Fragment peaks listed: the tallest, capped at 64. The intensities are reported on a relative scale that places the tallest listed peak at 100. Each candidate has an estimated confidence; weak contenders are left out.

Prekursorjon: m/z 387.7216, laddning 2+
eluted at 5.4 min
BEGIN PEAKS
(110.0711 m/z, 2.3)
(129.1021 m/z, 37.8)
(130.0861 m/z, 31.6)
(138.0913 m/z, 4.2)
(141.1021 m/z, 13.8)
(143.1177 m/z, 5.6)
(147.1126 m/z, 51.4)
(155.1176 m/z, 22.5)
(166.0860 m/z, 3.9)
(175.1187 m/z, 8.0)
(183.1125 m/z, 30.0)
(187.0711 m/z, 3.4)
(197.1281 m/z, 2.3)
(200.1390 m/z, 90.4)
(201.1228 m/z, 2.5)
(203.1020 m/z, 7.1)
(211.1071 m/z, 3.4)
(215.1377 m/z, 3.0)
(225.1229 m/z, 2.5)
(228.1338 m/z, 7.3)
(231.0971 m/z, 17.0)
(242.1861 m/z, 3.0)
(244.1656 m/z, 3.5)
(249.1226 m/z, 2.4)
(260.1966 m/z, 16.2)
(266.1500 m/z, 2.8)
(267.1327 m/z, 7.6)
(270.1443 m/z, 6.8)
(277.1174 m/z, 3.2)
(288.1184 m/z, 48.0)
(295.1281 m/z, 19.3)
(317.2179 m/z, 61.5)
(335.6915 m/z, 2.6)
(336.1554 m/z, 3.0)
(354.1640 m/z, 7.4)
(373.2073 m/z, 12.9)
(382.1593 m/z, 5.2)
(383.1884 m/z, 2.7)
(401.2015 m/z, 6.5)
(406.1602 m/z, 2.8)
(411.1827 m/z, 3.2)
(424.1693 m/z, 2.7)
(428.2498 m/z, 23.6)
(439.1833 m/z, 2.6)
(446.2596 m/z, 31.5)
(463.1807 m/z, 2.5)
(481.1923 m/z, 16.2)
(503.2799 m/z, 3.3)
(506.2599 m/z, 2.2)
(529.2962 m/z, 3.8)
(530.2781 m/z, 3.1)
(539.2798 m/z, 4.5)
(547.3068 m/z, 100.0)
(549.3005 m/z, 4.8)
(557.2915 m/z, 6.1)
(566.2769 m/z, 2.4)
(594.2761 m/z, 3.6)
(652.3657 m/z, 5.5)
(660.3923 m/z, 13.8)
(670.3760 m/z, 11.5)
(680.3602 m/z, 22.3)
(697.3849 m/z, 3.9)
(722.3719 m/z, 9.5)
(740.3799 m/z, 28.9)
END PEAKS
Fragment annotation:
ion	m/z
y1+	147.11
y2+	260.20
y3+	317.22
y4+	446.26
y5+	547.31
y6+	660.39
b2+	228.13
y1-H2O+	129.10
y1-NH3+	130.09
y2-H2O+	242.19
y4-H2O+	428.25
y5-H2O+	529.30
y5-NH3+	530.28
b2-NH3+	211.11
a2+	200.14
int EG	187.07
int LT-H2O	197.13
int TE-CO	203.10
int LT	215.14
int TE	231.10
int TEG	288.12
int LTEG	401.20
Shortlist:
- NLTEGLK (medium)
- NLTEGIK (very low)
- NITEGLK (very low)
Leucine and isoleucine cannot be told apart here.

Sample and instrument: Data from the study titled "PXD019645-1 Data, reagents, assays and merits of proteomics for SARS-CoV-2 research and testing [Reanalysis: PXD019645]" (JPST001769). Cleaved with trypsin. Data were collected on Orbitrap Fusion Lumos.